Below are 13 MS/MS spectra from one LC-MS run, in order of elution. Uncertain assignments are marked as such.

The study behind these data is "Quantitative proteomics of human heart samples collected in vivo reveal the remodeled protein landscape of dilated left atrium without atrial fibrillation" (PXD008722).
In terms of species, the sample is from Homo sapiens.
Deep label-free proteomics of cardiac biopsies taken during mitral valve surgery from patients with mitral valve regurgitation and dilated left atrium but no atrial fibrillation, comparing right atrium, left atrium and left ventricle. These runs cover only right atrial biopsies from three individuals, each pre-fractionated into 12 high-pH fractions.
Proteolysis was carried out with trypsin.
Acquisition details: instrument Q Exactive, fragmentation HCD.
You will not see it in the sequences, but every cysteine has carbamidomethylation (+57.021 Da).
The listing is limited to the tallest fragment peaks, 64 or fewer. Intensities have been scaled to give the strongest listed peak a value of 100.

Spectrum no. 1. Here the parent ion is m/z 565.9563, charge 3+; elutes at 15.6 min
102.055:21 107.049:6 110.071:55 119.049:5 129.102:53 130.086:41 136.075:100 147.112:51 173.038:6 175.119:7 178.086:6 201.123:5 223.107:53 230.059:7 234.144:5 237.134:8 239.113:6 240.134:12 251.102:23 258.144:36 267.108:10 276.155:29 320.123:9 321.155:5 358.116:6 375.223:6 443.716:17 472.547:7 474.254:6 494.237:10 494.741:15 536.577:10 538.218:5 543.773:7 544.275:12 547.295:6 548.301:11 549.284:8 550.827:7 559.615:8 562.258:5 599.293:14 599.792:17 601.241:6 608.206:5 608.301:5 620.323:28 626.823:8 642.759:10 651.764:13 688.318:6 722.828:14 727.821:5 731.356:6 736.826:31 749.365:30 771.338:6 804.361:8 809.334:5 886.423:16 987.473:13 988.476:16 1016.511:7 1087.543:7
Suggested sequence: EDVVHVHKYNPTEK selected as M+1
Reliability: likely
Ion assignments:
imm Y 136.075
imm H 110.071
y1-H2O 129.102
y1 147.112
y1-NH3 130.086
y2-H2O 258.144
y2 276.155
a1 102.055
precursor-H2O+++ 559.615
y10++ 626.823
y9-H2O++ 549.284
y8 1016.511
y4 474.254
b5-H2O 562.258

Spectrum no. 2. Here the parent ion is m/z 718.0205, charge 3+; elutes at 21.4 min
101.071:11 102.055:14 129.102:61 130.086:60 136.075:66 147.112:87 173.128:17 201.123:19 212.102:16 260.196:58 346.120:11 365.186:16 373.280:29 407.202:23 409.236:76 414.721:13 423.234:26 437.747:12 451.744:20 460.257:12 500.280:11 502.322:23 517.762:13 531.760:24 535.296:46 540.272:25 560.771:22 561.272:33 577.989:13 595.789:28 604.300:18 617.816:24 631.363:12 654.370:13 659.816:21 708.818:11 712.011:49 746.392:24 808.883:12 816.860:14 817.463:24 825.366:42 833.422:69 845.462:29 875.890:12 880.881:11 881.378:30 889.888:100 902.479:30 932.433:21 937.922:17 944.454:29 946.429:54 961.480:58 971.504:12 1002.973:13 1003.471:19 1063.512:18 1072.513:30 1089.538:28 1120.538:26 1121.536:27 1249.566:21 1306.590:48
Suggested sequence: YSRKPNVGCQQDSEELLK selected as M+1
Reliability: confident
Ion assignments:
b15++ 889.888
y1 147.112
y7 833.422
imm Y 136.075
y1-H2O 129.102
y1-NH3 130.086
y8 961.480
y2 260.196
b16++ 946.429
precursor-NH3+++ 712.011
y11 1306.590
b4 535.296
b14++ 825.366
b15-NH3++ 881.378
y9-NH3 1072.513
b8 902.479
b7 845.462
y8-NH3 944.454
y3 373.280
b10++ 595.789
y9 1089.538
b7++ 423.234
a7 817.463
b6 746.392
b9++ 531.760
y4 502.322
b3 407.202
y10 1249.566
b11++ 659.816
b8++ 451.744
b17++ isotope 1003.471
b16-NH3++ 937.922
b6-NH3++ 365.186
internal PN 212.102
imm E 102.055
b14-NH3++ 816.860
b7-NH3++ 414.721
b17++ 1002.973
y14++ 808.883
y5 631.363
imm Q 101.071
b15-H2O++ 880.881
internal SEE 346.120
b12-NH3++ 708.818

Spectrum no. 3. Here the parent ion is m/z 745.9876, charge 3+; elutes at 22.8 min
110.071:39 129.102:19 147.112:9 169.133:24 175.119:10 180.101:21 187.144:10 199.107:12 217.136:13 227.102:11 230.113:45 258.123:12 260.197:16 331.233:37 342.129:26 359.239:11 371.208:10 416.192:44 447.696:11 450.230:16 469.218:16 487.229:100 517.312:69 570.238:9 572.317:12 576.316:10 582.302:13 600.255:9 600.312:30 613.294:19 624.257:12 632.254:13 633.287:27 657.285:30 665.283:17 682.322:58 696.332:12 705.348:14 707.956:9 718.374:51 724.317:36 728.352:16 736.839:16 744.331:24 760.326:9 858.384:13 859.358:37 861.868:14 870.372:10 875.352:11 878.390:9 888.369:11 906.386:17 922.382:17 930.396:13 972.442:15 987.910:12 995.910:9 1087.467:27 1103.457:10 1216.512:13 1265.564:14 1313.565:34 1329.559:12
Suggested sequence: LM[Oxidation]DHGQSHPEDIDMYSTRS selected as M+1
Reliability: confident
Ion assignments:
imm H 110.071
y7 859.358
precursor-CH4SO+++ 724.317
y11 1313.565
y11++ 657.285
y9 1087.467
internal PED 342.129
y6 744.331
y5 613.294
b8 922.382
y4 450.230
y8 972.442
y15++ 861.868
y10 1216.512
b8-CH4SO 858.384
y16++ 930.396
b11++ 632.254
y17++ 987.910
y18+++ 707.956
y13-H2O++ 760.326
b5 570.238

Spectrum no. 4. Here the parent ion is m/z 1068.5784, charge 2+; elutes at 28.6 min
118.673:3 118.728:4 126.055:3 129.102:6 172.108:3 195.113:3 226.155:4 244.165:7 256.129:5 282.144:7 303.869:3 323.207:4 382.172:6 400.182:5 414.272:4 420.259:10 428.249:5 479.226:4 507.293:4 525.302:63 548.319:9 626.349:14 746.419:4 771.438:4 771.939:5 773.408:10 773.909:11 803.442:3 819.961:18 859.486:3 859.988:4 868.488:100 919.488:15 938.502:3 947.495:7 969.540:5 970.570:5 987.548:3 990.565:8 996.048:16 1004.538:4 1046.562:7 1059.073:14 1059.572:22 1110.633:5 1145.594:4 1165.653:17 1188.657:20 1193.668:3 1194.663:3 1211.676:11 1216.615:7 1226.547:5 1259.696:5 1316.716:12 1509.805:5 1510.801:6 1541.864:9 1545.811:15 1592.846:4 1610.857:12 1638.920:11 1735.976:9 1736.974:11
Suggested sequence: GSPGTPPPKGAPTPPAVTPPSPK selected as M+1
Reliability: confident
Ion assignments:
y18++ 868.488
y5 525.302
precursor-NH3++ 1059.572
y12 1188.657
y17++ 819.961
y21++ 996.048
precursor-H2O++ 1059.073
y6 626.349
b18 1610.857
y14 1316.716
y18 isotope 1736.974
y17 1638.920
internal PPPK 420.259
y16 1541.864
y18 1735.976
internal PPPKGA 548.319
y10 990.565
b11 947.495
y2 244.165
internal PPS 282.144
y1-H2O 129.102
b5-H2O 382.172
b17 isotope 1510.801
b17 1509.805
internal PGT 256.129
y4 428.249
y13 1259.696
b5 400.182
y16++ isotope 771.939
b18-H2O 1592.846
b6-H2O 479.226
y2-H2O 226.155
internal PPK 323.207
y18-H2O++ isotope 859.988
y16++ 771.438
y5-H2O 507.293
b13 1145.594
y18-H2O++ 859.486
internal PP 195.113

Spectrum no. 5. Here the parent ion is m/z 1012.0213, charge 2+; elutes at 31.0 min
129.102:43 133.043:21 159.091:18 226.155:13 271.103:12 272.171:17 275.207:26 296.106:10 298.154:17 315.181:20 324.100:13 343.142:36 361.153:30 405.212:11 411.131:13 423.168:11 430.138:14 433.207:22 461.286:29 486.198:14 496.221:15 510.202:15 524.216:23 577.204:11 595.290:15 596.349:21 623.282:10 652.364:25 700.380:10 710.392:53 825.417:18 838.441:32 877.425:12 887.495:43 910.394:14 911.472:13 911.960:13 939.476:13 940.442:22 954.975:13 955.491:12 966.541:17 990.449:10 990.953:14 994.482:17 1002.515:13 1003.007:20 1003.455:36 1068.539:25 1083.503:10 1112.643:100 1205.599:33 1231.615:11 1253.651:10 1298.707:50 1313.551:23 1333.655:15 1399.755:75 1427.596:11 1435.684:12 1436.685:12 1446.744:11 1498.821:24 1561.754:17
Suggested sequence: LSCYVTGEPKPETVWKK selected as M+1
Reliability: confident
Ion assignments:
y9 1112.643
y12 1399.755
y11 1298.707
y1-H2O 129.102
y7 887.495
b3-H2O 343.142
b3 361.153
y3 461.286
y2 275.207
internal PKPETV 652.364
y13 1498.821
b4 524.216
imm C(cam) 133.043
precursor-NH3++ 1003.007
internal WK 315.181
imm W 159.091
b14 1561.754
a4 496.221
internal SCYV 510.202
a5 595.290
b8 910.394
precursor-H2O++ 1002.515
internal PK 226.155
internal CY 324.100
internal SCY 411.131
y16++ 954.975
internal CYV 423.168
b5 623.282
y12++ 700.380
internal CY-CO 296.106

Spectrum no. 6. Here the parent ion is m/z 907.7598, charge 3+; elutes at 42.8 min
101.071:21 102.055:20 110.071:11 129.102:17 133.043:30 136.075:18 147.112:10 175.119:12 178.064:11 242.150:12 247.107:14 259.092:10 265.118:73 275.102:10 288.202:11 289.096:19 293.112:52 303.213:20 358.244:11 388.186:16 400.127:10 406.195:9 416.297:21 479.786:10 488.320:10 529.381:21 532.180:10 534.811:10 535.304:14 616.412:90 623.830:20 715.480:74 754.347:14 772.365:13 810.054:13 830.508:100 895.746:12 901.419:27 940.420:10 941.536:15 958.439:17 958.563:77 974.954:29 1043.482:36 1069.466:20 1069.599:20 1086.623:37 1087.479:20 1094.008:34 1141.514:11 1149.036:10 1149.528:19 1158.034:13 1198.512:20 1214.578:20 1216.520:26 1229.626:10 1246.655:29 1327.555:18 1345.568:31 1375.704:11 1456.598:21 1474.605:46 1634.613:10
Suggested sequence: EYLQTHWEEEECQQDVSLLRK selected as M+1
Reliability: confident
Ion assignments:
y7 830.508
y5 616.412
y8 958.563
y6 715.480
a2 265.118
b2 293.112
b11 1474.605
y9 1086.623
y16++ 1043.482
y17++ 1094.008
b10 1345.568
imm C(cam) 133.043
y15++ 974.954
y10 1246.655
precursor-H2O+++ 901.419
b9 1216.520
y4 529.381
b11-H2O 1456.598
imm Q 101.071
y3 416.297
y19++ 1214.578
a1 102.055
b8-H2O 1069.466
b8 1087.479
y2 303.213
b9-H2O 1198.512
y9-NH3 1069.599
y10++ 623.830
y18-NH3++ 1149.528
internal CQ 289.096
imm Y 136.075
b10-H2O 1327.555
y1-H2O 129.102
b7 958.439
b3-H2O 388.186
y8-NH3 941.536
b6-H2O 754.347
y9-NH3++ 535.304
y18++ 1158.034
b6 772.365
y19+++ 810.054
internal LQ 242.150
y11 1375.704
imm H 110.071
y6++ 358.244
y18-H2O++ 1149.036
y1 147.112
internal EE 259.092
b2-H2O 275.102
y10-NH3 1229.626
internal CQQD 532.180
y8++ 479.786
y9-H2O++ 534.811
b7-H2O 940.420
b3 406.195

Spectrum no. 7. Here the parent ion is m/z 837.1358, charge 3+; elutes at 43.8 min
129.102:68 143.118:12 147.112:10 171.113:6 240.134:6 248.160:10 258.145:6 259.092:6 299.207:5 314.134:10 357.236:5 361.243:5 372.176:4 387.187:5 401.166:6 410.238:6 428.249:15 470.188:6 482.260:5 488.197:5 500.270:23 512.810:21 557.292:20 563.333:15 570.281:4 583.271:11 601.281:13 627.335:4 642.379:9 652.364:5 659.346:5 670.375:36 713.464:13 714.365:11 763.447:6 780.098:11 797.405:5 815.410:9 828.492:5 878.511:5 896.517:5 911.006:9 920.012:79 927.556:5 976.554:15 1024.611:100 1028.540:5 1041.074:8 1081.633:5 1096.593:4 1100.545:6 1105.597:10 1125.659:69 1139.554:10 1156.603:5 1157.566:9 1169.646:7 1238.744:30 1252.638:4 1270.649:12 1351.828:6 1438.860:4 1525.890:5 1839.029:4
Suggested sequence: AVKEEIPTDSSLITPVDRPVLTK selected as M+1
Reliability: confident
Ion assignments:
y9 1024.611
y17++ 920.012
y10 1125.659
y1-H2O 129.102
b6 670.375
y11 1238.744
internal KEEI 500.270
y9++ 512.810
b5 557.292
y10++ 563.333
b4 428.249
y18++ 976.554
internal PTDSSL 601.281
y6 713.464
b12 1270.649
a2 143.118
y21+++ 780.098
internal PTD 314.134
y20++ 1105.597
b11-H2O 1139.554
y2 248.160
y1 147.112
y17-H2O++ 911.006
b11 1157.566
a6 642.379
y19++ 1041.074
y21++ 1169.646
y12 1351.828
b2 171.113
y14++ 763.447
b4-H2O 410.238
internal PTDS 401.166
internal EE 259.092
internal KE 258.145
internal KE-H2O 240.134
internal KEE 387.187
b6-H2O 652.364
internal PTDSS 488.197
y6++ 357.236
b3 299.207
y7 828.492
y8 927.556
y3 361.243
y14 1525.890
b11-H2O++ 570.281
y13 1438.860
internal EEI 372.176
b12-H2O 1252.638
y17 1839.029
y20-H2O++ 1096.593

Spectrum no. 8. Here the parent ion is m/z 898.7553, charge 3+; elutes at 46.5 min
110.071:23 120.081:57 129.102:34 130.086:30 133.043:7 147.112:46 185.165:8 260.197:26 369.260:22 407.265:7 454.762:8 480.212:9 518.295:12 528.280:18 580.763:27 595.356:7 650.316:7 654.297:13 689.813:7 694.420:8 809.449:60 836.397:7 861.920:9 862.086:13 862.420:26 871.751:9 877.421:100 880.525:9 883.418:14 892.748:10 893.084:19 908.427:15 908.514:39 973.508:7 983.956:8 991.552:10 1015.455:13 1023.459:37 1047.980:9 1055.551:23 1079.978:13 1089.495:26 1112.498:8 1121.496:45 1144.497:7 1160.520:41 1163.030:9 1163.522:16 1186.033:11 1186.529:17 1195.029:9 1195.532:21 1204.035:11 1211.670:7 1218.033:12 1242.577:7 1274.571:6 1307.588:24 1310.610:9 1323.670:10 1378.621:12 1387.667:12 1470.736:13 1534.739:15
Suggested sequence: LVRPEVDVM[Oxidation]CTAFHDNEET[Formyl]FLK
Reliability: probable
Ion assignments:
precursor-CH4SO+++ 877.421
b7 809.449
imm F 120.081
y1 147.112
y9 1160.520
b8 908.514
y8 1023.459
y1-H2O 129.102
y1-NH3 130.086
y9++ 580.763
y2 260.197
y10 1307.588
imm H 110.071
b9 1055.551
b3 369.260
precursor-NH3+++ 893.084
b9++ 528.280
b13 1534.739
y7 908.427
b18++ 1079.978
b17++ 1015.455
y10++ 654.297
b13-CH4SO 1470.736
b20++ 1218.033
b12 1387.667
y11 1378.621
y4-H2O 518.295
b9-CH4SO 991.552
precursor-H2O+++ 892.748
b12-CH4SO 1323.670
a8 880.525
a2 185.165
b8++ 454.762
b6 694.420
b19++ 1144.497
y11++ 689.813
imm C(cam) 133.043
y3 407.265
b5 595.356
b14++ 836.397
b21++ 1274.571

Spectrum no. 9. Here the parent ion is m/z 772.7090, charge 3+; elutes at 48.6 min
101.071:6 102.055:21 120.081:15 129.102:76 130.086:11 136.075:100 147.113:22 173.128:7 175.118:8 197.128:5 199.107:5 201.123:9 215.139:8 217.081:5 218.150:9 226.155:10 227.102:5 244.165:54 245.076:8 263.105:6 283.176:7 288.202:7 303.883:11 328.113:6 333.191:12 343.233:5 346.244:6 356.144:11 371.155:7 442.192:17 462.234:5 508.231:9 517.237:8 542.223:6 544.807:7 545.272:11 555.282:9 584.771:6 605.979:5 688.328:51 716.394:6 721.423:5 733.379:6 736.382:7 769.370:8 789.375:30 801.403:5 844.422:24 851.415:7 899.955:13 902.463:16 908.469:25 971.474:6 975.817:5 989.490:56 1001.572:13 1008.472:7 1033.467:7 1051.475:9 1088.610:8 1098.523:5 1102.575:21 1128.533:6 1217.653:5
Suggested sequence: QSNNKYAASSYLSLTPEQ[Deamidated]WK
Reliability: probable
Ion assignments:
imm Y 136.075
y1-H2O 129.102
y8 989.490
y5 688.328
y6 789.375
y1 147.113
y9 1102.575
imm E 102.055
y7 902.463
y2 333.191
y1-NH3 130.086
internal PEQ[Deamidated] 356.144
internal LS 201.123
b10 1051.475
b10-H2O++ 517.237
internal LT 215.139
internal LS-CO 173.128
b10-H2O 1033.467
y8-H2O 971.474
a1 101.071
internal PEQ[Deamidated]W 542.223
y3 462.234
internal PE 227.102
internal TP 199.107
internal LT-H2O 197.128

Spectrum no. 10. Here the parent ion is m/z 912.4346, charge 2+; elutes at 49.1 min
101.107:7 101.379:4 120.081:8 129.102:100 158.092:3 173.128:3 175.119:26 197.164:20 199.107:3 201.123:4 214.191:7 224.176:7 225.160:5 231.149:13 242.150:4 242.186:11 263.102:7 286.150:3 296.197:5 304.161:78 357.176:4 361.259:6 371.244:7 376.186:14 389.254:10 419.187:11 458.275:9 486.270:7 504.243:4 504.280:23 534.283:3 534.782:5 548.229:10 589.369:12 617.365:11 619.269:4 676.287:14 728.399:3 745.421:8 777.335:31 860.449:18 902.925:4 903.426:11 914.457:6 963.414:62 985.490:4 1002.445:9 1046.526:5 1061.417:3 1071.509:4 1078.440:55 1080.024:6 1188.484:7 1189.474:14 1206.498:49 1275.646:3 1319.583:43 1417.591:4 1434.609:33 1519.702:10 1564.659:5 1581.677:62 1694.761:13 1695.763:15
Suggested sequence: KIFDLQDWTQEDER selected as M+1
Reliability: confident
Ion assignments:
y2 304.161
y7 963.414
y12 1581.677
y8 1078.440
y9 1206.498
y10 1319.583
y11 1434.609
y6 777.335
y1 175.119
b4 504.280
b7 860.449
y13 isotope 1695.763
internal IFD 376.186
y9-NH3 1189.474
y5 676.287
y13 1694.761
a5 589.369
precursor-NH3++ 903.426
y3 419.187
b2 242.186
b5 617.365
b3 389.254
b12 1519.702
y4 548.229
imm F 120.081
b6 745.421
b3-H2O 371.244
a1 101.107
b2-H2O 224.176
y9-H2O 1188.484
a2 214.191
internal FD 263.102
b4-H2O 486.270
a3 361.259
y12-NH3 1564.659
b8 1046.526
b2-NH3 225.160
internal FDLQ 504.243
internal LQ 242.150
precursor-H2O++ 902.925
y11-NH3 1417.591
internal DLQ 357.176
y8-NH3 1061.417
y2-H2O 286.150
y1-NH3 158.092
b6-NH3 728.399

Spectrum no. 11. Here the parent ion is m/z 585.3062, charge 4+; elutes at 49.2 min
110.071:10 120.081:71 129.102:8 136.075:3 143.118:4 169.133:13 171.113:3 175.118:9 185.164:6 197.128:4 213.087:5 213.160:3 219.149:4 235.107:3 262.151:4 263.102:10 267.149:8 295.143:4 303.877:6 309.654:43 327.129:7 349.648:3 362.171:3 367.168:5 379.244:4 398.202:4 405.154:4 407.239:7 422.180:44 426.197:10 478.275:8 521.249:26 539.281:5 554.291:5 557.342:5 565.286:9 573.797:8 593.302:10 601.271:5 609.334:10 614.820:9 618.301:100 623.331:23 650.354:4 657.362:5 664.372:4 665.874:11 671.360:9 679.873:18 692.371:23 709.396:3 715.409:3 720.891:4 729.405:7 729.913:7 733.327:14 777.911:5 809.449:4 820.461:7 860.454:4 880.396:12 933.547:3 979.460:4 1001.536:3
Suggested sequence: GLVHADVKPDNVLVFDPVCSR selected as M+1
Reliability: confident
Ion assignments:
y5 618.301
imm F 120.081
y3 422.180
y5++ 309.654
y4 521.249
b12++ 623.331
b7 692.371
b13++ 679.873
y6 733.327
internal PV-CO 169.133
y7 880.396
b6 593.302
internal PDNV 426.197
internal FD 263.102
imm H 110.071
b13-NH3++ 671.360
y1 175.118
b11-NH3++ 565.286
b12-NH3++ 614.820
b5 478.275
b11++ 573.797
internal PDN 327.129
b14++ isotope 729.913
b8 820.461
b4 407.239
b14++ 729.405
internal LV-CO 185.164
y6++ 367.168
internal PD 213.087
internal PDNVL 539.281
y5-NH3 601.271
internal PV 197.128
y8 979.460
b16++ 860.454
a7 664.372
y2 262.151
b14-NH3++ 720.891
y3-NH3 405.154
a4 379.244
a2 143.118
b2 171.113
internal FD-CO 235.107
internal LV 213.160
internal VFD 362.171

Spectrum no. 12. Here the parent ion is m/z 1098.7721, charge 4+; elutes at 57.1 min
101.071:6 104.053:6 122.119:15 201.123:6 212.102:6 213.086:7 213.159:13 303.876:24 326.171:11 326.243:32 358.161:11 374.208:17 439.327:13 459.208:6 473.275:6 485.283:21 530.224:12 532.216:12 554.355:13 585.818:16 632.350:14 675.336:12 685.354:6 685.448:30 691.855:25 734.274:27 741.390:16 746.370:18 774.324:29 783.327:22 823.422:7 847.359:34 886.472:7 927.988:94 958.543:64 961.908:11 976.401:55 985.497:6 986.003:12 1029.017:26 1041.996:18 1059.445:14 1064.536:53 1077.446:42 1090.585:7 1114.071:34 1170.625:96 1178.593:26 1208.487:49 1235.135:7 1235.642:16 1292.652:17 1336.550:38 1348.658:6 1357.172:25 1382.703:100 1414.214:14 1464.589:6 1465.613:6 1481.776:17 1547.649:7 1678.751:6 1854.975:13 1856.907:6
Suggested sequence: REMDSDIETMQQTIEDLEVASDPLYVPDPDPTKFPVNR selected as M+1
Reliability: confident
Ion assignments:
y12 1382.703
y10 1170.625
y16++ 927.988
y8 958.543
b8 976.401
y19++ 1064.536
b10 1208.487
b9 1077.446
b11 1336.550
y20++ 1114.071
b7 847.359
b13-H2O++ 774.324
b6 734.274
y21++ 1178.593
y18++ 1029.017
y12++ 691.855
y24++ 1357.172
b13++ 783.327
y4 485.283
internal PLY 374.208
y23++ 1292.652
y13 1481.776
y22++ isotope 1235.642
y10++ 585.818
y13++ 741.390
b9-H2O 1059.445
y5 632.350
y16 1854.975
b4 532.216
b9-H2O++ 530.224
y17++ isotope 986.003
internal DPL 326.171
internal DIE 358.161
b16++ 961.908
y22++ 1235.135
b13-H2O 1547.649
internal DP 213.086
y24-NH3++ 1348.658
internal PLYVPD 685.354
internal PLYV 473.275
imm M 104.053
imm Q 101.071
b14 1678.751
internal DIET 459.208
y17++ 985.497

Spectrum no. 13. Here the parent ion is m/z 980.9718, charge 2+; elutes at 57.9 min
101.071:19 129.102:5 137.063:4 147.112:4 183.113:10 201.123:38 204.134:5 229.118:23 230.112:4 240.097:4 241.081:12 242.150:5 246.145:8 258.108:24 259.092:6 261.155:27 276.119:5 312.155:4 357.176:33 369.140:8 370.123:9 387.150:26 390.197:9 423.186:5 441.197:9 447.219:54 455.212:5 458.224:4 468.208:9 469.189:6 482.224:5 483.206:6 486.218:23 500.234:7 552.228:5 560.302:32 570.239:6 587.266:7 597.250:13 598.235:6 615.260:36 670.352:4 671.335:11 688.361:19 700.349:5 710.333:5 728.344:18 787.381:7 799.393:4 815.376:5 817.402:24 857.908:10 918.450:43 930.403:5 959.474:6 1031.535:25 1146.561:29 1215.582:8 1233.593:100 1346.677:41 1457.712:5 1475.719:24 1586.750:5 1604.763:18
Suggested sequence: N[Deamidated]LQEEISDLTEQLGEGGK
Reliability: confident
Ion assignments:
y12 1233.593
y5 447.219
y9 918.450
y13 1346.677
a2 201.123
b5 615.260
b3 357.176
y6 560.302
y11 1146.561
y3 261.155
internal QEE 387.150
y10 1031.535
y8 817.402
internal QE 258.108
y14 1475.719
b4 486.218
b2 229.118
imm Q 101.071
y7 688.361
b6 728.344
y15 1604.763
b5-H2O 597.250
internal EE-H2O 241.081
y7-NH3 671.335
y16-H2O++ 857.908
y4 390.197
b4-H2O 468.208
y12-H2O 1215.582
internal QEE-H2O 369.140
a5 587.266
internal LQEE 500.234
a7 787.381
b5-NH3 598.235
b4-NH3 469.189
internal EE 259.092
b8 930.403
a6 700.349
y2 204.134
internal LQ 242.150
b7 815.376
y14-H2O 1457.712
b6-H2O 710.333
y1-H2O 129.102
y15-H2O 1586.750
y1 147.112
internal QE-H2O 240.097
y7-H2O 670.352
y8-H2O 799.393
a4 458.224
internal QE-CO 230.112